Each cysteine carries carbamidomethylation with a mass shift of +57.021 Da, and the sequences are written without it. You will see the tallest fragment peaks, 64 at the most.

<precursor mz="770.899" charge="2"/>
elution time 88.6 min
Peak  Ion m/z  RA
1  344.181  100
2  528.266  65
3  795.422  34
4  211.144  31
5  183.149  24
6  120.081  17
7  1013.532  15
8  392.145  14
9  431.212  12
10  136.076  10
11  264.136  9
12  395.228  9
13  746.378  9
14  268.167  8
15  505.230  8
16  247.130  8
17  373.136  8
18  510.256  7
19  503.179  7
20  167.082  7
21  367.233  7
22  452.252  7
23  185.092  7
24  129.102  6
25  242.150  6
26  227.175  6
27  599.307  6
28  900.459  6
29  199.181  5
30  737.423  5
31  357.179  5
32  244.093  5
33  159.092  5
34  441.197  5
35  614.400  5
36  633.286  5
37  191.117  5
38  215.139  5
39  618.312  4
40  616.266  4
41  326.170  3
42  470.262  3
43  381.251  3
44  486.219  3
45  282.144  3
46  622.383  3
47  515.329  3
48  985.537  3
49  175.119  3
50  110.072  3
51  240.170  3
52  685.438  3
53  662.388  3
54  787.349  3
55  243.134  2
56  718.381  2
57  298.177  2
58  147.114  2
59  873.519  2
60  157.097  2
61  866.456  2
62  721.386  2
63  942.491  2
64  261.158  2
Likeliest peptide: LLQDEFPGIPSPLD 99%
Modified residues: none
Molecular formula: C71H109N15O23
Bond coverage: 9 of 13
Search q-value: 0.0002
Taxon: Homo sapiens
Neutral mass: 1539.783 Da
Peptide ends: one end was not made by the enzyme
Residues whose order the peaks leave open: Q3-D4, P7-G8, L13-D14
Annotated peaks: 344.181 = y3, 528.266 = y5, 795.422 = y8, 211.144 = int IP, 183.149 = int IP-CO, 120.081 = immonium F, 1013.532 = b9, 392.145 = int DEF, 431.212 = y4, 264.136 = int PSP-H2O, 395.228 = int IPSP, 746.378 = b6, 268.167 = int PGI, 247.130 = y2, 373.136 = int QDE, 510.256 = y5-H2O, 167.082 = int PS-H2O, 452.252 = b4-H2O, 185.092 = int PS, 242.150 = int LQ, 227.175 = b2, 599.307 = b5, 900.459 = b8, 199.181 = a2, 357.179 = int LQD, 244.093 = int QD, 326.170 = y3-H2O, 470.262 = b4, 486.219 = int LQDE, 282.144 = int PSP, 985.537 = a9, 718.381 = a6, 298.177 = int IPS, 157.097 = int PS-CO, 942.491 = y9

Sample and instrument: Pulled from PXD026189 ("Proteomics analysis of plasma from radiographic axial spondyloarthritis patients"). This sample is of Homo sapiens origin. Conditions of this sample: material: depleted plasma; treatment: adalimumab; clinical group: axial spondyloarthritis, non-responder. Digest: trypsin. Acquisition was done on Q Exactive HF.